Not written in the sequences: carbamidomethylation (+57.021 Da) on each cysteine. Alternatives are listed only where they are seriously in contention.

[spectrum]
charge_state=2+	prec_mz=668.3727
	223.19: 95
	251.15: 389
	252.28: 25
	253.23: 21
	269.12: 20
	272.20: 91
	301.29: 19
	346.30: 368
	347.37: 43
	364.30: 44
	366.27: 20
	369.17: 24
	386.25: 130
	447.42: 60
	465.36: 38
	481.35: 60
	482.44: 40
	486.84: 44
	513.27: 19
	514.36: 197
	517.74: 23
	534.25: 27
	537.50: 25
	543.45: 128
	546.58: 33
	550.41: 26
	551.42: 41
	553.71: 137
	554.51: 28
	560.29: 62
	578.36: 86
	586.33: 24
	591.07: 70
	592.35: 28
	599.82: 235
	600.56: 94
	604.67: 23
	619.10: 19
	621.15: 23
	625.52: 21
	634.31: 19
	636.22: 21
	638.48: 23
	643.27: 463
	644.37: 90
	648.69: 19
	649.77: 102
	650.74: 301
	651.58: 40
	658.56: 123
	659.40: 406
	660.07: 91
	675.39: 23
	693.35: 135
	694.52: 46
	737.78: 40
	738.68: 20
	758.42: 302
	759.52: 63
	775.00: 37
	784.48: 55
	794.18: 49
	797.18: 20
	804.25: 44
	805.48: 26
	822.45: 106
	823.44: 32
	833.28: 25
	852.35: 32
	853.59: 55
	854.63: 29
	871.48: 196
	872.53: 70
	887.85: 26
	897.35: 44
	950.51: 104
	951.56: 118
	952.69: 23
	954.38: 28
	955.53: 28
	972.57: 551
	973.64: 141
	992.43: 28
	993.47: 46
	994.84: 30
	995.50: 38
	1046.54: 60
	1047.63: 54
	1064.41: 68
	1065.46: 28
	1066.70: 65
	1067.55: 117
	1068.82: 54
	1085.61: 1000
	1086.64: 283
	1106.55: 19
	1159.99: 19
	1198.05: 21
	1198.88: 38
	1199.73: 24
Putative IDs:
1) HLLTLDEKNPR (confidence 0.99)
Modified residues: none; Precursor mass error: +0.1 ppm; Share of listed intensity explained: 68%; Backbone bonds with an ion: 9 of 10; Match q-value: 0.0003; Observed mass: 1334.731 Da
Interpreted peaks:
mz,ion
223.19,a(2)
251.15,b(2)
272.20,y(2)
346.30,b(3)-H2O
364.30,b(3)
369.17,y(3)-NH3
386.25,y(3)
465.36,b(4)
514.36,y(4)
543.45,y(9)++
550.41,a(5)
560.29,b(5)-H2O
578.36,b(5)
599.82,y(10)++
643.27,y(5)
644.37,y(5) iso1
659.40,prec-H2O++
675.39,b(6)-H2O
693.35,b(6)
694.52,b(6) iso1
758.42,y(6)
759.52,y(6) iso1
822.45,b(7)
823.44,b(7) iso1
871.48,y(7)
872.53,y(7) iso1
950.51,b(8)
955.53,y(8)-NH3
972.57,y(8)
973.64,y(8) iso1
1046.54,b(9)-H2O
1067.55,y(9)-H2O
1085.61,y(9)
1086.64,y(9) iso1

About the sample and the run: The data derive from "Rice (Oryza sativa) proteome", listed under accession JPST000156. Material from Oryza sativa was analysed. Sample conditions: material: undifferentiated cultured cells; extract: tryptic digest. Proteolysis was carried out with trypsin. Measured on LTQ Orbitrap. Fragment tolerance: 0.5 m/z.